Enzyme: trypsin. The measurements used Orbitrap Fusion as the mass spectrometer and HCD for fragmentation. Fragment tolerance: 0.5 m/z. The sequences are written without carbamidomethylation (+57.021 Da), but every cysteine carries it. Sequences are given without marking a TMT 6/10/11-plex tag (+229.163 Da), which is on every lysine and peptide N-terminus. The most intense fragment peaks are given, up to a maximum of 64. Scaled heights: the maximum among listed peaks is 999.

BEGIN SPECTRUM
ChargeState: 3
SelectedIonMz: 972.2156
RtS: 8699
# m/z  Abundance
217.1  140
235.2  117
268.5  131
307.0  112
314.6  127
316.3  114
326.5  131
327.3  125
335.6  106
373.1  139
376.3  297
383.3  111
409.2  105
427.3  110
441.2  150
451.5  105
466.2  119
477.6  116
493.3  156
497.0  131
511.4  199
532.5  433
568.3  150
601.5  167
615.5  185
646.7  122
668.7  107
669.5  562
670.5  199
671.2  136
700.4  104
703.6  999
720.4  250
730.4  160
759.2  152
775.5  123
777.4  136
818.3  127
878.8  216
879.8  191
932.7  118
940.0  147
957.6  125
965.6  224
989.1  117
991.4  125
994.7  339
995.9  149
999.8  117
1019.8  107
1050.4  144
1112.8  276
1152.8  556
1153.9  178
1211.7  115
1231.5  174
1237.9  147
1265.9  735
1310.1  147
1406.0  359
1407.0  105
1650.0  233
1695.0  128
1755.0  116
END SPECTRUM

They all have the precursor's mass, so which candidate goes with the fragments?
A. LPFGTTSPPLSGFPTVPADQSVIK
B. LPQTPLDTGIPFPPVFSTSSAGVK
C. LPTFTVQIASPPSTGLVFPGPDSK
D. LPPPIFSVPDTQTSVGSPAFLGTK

B. Matched b and y ions stand at 4 for A, 17 for B, 2 for C and 4 for D.

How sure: 99%
Identified fragments: y1 (376.3), y3 (532.5), b4 (669.5), b4 iso1 (670.5), y12^2 (703.6), y13^2 or y6 (777.4), y7 (878.8), y8 (965.6), b7 (994.7), b7 iso1 (995.9), y9 (1112.8), b9 (1152.8), b9 iso1 (1153.9), y10 (1211.7), b10 (1265.9), y12 (1406.0), y12 iso1 (1407.0), y14 (1650.0)